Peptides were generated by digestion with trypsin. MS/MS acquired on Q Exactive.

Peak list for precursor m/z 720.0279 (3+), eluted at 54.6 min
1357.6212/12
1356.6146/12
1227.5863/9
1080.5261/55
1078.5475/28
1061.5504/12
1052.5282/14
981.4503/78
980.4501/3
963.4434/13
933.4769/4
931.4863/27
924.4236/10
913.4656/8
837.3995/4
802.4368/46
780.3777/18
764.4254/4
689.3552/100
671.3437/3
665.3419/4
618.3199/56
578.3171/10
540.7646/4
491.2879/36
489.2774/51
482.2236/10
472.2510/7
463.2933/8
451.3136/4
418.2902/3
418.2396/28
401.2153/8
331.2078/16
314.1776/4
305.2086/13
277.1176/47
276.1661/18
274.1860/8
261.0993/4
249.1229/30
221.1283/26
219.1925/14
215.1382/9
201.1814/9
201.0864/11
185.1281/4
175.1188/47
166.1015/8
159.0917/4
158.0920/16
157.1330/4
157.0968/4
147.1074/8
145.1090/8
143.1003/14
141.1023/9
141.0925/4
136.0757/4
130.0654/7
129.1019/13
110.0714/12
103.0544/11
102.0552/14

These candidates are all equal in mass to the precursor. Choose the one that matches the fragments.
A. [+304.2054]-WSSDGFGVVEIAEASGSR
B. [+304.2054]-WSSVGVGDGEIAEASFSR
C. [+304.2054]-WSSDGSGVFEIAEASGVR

Option C.

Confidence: very high
Matched peaks: 102.06 -> imm. E, 129.10 -> internal-GV-CO, 157.10 -> internal-GV, 157.13 -> internal-IA-CO, 158.09 -> y1-NH3, 159.09 -> imm. W, 175.12 -> y1, 185.13 -> internal-IA, 201.09 -> internal-AE, 249.12 -> internal-FE-CO, 274.19 -> y2, 277.12 -> internal-FE, 305.21 -> whole tag, 314.18 -> y3-NH3, 331.21 -> y3, 401.22 -> y4-NH3, 418.24 -> y4, 463.29 -> a1, 472.25 -> y5-NH3, 489.28 -> y5, 491.29 -> b1, 578.32 -> b2, 618.32 -> y6, 671.34 -> y7-H2O, 689.36 -> y7, 780.38 -> b4, 802.44 -> y8, 837.40 -> b5, 913.47 -> y9-H2O, 924.42 -> b6, 931.49 -> y9, 963.44 -> b7-H2O, 981.45 -> b7, 1052.53 -> a8, 1078.55 -> y10, 1080.53 -> b8, 1227.59 -> b9, 1356.61 -> b10, 1357.62 -> b10+i